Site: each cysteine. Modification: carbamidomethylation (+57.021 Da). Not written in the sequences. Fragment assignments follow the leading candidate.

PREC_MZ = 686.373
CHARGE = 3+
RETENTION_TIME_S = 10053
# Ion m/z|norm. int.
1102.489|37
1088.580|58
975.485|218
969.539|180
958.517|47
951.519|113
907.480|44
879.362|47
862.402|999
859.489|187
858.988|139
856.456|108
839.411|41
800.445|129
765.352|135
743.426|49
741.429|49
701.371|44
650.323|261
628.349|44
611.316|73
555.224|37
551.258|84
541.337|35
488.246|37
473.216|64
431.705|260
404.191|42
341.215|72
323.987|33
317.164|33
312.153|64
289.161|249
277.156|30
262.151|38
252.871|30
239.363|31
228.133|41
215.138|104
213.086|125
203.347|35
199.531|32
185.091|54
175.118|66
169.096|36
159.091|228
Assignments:
159.091 → imm. W
175.118 → y_1
185.091 → internal-PD-CO
213.086 → internal-PD
215.138 → a_2
228.133 → internal-LN
289.161 → y_2
312.153 → internal-PDV
341.215 → internal-LLN
404.191 → y_3
431.705 → y_7 2+
488.246 → y_8 2+
551.258 → y_4
611.316 → b_5-H2O
650.323 → y_5
765.352 → y_6
856.456 → b_7
862.402 → y_7
951.519 → b_8-H2O
969.539 → b_8
975.485 → y_8
1088.580 → y_9
ID: ELWSLLNLLLPDVFDNR
Conf.: 0.99
Elemental formula: C96H149N23O27 | Matched intensity: 73% | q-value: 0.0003 | Neutral mass: 2056.097 Da

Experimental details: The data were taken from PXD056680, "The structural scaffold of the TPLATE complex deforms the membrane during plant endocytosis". The biological source of the sample is Arabidopsis thaliana. Proteins were subjected to digestion with trypsin.